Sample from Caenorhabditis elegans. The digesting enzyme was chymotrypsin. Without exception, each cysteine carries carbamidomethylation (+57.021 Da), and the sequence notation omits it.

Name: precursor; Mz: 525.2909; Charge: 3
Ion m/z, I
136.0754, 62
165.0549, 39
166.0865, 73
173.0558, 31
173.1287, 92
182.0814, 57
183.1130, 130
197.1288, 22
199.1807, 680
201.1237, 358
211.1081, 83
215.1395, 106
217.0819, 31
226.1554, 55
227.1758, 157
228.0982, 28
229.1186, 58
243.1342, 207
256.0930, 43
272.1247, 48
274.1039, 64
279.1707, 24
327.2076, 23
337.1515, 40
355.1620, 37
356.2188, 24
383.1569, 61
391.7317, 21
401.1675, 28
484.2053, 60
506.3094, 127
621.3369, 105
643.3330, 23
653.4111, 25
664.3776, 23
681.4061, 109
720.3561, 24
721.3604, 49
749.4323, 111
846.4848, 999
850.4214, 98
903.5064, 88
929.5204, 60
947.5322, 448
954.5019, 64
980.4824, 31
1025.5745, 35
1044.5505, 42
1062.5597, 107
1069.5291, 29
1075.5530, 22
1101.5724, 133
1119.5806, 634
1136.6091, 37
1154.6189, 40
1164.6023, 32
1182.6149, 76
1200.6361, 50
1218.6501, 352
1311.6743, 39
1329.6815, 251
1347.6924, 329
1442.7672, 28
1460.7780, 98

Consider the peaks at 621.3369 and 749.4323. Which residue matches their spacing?
The residue mass of lysine (K) is 128.0950, which matches the gap of 128.0954.

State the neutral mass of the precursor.
With 1.00728 as the proton mass, (m/z − 1.00728) × 3 = 1572.851 Da.

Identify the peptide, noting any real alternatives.
1. IIEVGDTPKDRALF (almost certain, 99%)

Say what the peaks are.
166.0865 (y1), 173.0558 (internal GD), 199.1807 (a2), 201.1237 (internal EV-CO), 211.1081 (internal EV-H2O), 215.1395 (internal IE-CO), 217.0819 (internal DT), 226.1554 (internal PK), 227.1758 (b2), 229.1186 (internal EV), 243.1342 (internal IE), 256.0930 (internal GDT-H2O), 272.1247 (internal VGD), 274.1039 (internal GDT), 279.1707 (y2), 356.2188 (b3), 401.1675 (internal EVGD), 506.3094 (y4), 621.3369 (y5), 681.4061 (internal PKDRAL), 749.4323 (y6), 846.4848 (y7), 929.5204 (y8-H2O), 947.5322 (y8), 1044.5505 (y9-H2O), 1062.5597 (y9), 1101.5724 (y10-H2O), 1119.5806 (y10), 1200.6361 (y11-H2O), 1218.6501 (y11), 1329.6815 (y12-H2O), 1347.6924 (y12), 1442.7672 (y13-H2O), 1460.7780 (y13)

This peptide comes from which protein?
Translocon Sec61/SecY plug domain-containing protein (sec-61.a, O18239), residues 99 to 112.

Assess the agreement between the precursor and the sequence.
Error in ppm: -0.2 (calculated m/z 525.2910).

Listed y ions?
y1, y2, y4, y5, y6, y7, y8, y9, y10, y11, y12 and y13.